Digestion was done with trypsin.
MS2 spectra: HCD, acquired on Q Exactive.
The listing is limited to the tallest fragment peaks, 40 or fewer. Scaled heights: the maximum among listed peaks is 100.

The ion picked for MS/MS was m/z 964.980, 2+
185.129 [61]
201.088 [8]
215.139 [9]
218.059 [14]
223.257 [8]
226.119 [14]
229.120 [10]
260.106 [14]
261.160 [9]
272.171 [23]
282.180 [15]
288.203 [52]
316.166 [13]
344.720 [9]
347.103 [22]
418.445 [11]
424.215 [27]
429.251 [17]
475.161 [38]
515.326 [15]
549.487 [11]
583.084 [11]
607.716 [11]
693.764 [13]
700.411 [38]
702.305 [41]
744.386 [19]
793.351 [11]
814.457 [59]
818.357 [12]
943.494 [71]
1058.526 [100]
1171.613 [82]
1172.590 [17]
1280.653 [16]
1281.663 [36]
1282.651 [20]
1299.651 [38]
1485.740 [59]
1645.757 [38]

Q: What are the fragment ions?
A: 288.203 y2+ +IR, 515.326 y4+ +NL, 700.411 y6+ +GQ, 814.457 y7+ +N, 943.494 y8+ +E, 1058.526 y9+ +D, 1171.613 y10+ +L, 1299.651 y11+ +Q, 1485.740 y13+ +GE, 1645.757 y14+ +C[+57.0215], 185.129 b2+ +IA, 1281.663 y11-H2O+, 1282.651 y11-NH3+, 218.059 C[+57.0215]G internal, 229.120 LD internal, 260.106 VC[+57.0215] internal, 347.103 C[+57.0215]GE internal, 475.161 C[+57.0215]GEQ internal

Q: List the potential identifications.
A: IAVC[+57.0215]GEQLDENGQNLIR - 99%

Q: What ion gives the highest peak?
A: m/z 1058.526 is y9+: the last 9 residues (DENGQNLIR), charge 1+.

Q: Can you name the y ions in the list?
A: y2, y4, y6, y7, y8, y9, y10, y11, y13 and y14.